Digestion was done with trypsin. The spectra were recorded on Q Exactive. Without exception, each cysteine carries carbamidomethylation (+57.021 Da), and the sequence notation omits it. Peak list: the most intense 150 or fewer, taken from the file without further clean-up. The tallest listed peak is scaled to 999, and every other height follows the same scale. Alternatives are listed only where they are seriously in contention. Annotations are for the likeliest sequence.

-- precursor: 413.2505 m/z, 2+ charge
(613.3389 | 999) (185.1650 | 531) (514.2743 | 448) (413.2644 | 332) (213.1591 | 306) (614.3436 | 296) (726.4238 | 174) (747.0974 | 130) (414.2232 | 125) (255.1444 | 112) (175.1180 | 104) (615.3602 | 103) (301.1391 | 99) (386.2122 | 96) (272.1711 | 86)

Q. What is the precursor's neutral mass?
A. Take the m/z, subtract 1.00728, multiply what remains by 2, and you get 824.486 Da.

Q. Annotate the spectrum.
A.
y1+ +R: 175.1180
y2+ +P: 272.1711
y3+ +N: 386.2122
y4+ +Q: 514.2743
y5+ +V: 613.3389
y6+ +L: 726.4238
b2+ +VL: 213.1591
y2-NH3+: 255.1444
a2+: 185.1650
y5+ 13C: 614.3436

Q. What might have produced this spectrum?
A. VLVQNPR
Confidence: confident, 99%

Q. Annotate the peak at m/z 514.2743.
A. What appears at m/z 514.2743 is y4+, namely the last 4 residues (QNPR), charge 1+.

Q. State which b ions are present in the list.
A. b2.